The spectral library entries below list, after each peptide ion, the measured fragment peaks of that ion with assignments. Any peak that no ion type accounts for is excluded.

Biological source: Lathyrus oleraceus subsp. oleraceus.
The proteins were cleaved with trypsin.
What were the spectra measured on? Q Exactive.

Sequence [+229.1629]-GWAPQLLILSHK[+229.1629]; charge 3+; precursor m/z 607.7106
(110.07,35) = imm H
(199.18,4) = LL-28 internal
(225.10,4) = SH internal
(226.12,24) = PQ internal
(227.18,5) = LL internal
(230.17,54) = intact tag
(287.19,6) = b1
(300.69,5) = y3^2
(339.20,4) = PQL internal
(376.28,53) = y1
(445.28,8) = a2
(473.27,23) = b2
(513.34,43) = y2
(516.31,8) = a3
(544.31,100) = b3
(600.37,35) = y3
(641.36,8) = b4
(713.45,20) = y4
(741.42,14) = a5
(769.42,89) = b5
(826.53,7) = y5
(854.51,13) = a6
(882.50,35) = b6
(995.59,9) = b7
Reliability: 99%

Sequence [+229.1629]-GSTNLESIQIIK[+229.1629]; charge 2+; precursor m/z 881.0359
(230.17,100) = intact tag
(287.19,7) = b1
(346.23,5) = a2
(376.28,28) = y1
(475.27,6) = b3
(489.36,18) = y2
(589.31,20) = b4
(602.45,6) = y3
(674.40,6) = a5
(702.40,7) = b5
(831.44,23) = b6
(900.46,9) = b7-18
(918.47,19) = b7
(1031.56,7) = b8
(1159.62,17) = b9
Reliability: 90%